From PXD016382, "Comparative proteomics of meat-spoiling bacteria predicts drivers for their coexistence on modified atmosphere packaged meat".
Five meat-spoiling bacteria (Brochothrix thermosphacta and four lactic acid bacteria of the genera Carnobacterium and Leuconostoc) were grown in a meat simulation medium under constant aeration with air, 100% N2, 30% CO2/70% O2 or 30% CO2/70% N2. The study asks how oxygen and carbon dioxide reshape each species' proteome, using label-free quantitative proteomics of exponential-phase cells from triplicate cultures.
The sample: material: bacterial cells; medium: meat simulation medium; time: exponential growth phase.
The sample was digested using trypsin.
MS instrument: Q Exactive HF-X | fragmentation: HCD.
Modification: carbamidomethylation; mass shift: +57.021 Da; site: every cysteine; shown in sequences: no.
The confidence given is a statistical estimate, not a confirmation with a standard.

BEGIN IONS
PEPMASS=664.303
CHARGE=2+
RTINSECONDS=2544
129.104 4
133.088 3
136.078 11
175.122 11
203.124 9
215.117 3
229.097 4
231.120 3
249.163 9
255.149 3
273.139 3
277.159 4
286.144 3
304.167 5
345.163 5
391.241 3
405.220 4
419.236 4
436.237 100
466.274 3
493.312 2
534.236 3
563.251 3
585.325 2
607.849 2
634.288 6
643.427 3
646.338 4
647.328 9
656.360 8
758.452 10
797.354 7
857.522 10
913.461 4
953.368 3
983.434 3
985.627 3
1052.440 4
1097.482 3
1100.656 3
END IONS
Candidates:
#1 MVNWYASGDER - 99%
PTMs: none; Molecular formula: C57H82N16O19S; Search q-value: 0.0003; Precursor neutral mass: 1326.591 Da
Identified fragments: 136.078: imm(Y) | 175.122: y1 | 203.124: a2 | 231.120: b2 | 304.167: y2 | 345.163: b3 | 563.251: y5 | 634.288: y6 | 797.354: y7 | 983.434: y8 | 1097.482: y9